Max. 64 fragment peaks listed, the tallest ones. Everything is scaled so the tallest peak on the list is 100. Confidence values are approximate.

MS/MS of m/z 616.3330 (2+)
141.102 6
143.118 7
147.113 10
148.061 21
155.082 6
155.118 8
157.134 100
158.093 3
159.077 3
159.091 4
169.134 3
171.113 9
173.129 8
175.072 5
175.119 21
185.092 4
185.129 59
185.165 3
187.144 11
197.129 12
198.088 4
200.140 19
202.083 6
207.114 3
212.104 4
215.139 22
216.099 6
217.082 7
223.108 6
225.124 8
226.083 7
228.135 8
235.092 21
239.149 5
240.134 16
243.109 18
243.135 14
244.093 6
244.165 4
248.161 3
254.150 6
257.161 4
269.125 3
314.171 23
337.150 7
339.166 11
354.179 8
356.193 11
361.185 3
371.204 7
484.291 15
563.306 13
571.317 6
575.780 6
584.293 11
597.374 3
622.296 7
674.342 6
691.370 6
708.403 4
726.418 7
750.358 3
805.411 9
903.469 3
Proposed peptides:
#1 ALELNQKLSSE, 99%
Chemical formula: C52H90N14O20; Calculated monoisotopic mass: 1230.6456 Da; Precursor error: +4.8 ppm; Matched intensity: 44%; Precursor neutral mass: 1230.651 Da; Order not shown by the fragments: A1-L2, K7-S9
Identified fragments:
- 148.06: y1
- 157.13: a2
- 185.13: b2
- 217.08: y2-H2O
- 235.09: y2
- 314.17: b3
- 356.19: int. LNQ
- 371.20: int. NQK
- 484.29: int. LNQK
- 563.31: y5
- 674.34: y6-NH3
- 691.37: y6
- 805.41: y7

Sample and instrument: Sample organism: Equus caballus. Peptides were generated by digestion with trypsin. Peptide fragmentation: HCD.